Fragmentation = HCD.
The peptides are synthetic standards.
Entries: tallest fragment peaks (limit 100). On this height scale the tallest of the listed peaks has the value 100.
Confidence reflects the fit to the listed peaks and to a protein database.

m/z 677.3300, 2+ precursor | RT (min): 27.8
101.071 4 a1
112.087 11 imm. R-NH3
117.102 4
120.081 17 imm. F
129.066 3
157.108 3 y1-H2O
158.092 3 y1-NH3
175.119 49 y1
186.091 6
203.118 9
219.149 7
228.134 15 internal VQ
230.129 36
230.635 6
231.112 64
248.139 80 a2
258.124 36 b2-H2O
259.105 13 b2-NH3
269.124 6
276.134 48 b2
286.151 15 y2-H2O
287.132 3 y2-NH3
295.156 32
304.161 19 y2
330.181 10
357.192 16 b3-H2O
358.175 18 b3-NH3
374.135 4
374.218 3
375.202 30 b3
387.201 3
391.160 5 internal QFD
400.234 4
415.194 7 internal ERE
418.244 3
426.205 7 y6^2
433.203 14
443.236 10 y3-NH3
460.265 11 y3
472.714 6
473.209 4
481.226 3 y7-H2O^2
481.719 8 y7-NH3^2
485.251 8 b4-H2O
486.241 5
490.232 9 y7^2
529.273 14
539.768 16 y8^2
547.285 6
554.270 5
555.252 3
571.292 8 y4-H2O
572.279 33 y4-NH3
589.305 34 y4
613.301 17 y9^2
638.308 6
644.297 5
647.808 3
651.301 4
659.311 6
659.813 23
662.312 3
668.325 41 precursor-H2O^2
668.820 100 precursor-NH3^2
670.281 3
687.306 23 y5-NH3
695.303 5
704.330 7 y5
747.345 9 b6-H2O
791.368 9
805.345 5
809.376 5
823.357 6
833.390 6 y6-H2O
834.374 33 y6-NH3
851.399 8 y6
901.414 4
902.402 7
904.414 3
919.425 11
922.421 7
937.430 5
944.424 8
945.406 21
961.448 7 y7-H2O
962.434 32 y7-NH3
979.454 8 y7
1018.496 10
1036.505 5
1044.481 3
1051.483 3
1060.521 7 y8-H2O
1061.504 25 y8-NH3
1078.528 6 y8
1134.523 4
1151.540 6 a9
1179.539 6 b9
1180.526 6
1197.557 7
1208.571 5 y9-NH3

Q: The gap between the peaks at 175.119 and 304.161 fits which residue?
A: Here the gap is 129.042, a match for glutamate (E) with its residue mass of 129.043.

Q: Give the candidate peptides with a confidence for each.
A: QFVQFDERER
Posterior probability: 0.99

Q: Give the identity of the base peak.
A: m/z 668.820 is identified as precursor-NH3^2, representing the whole peptide after loss of ammonia.

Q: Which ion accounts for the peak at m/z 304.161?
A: m/z 304.161: y2, the last 2 residues (ER), charge 1+.

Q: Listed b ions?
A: b2, b3 and b9.

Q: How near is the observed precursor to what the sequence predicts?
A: Theoretical m/z 677.3309; mass error -1.4 ppm.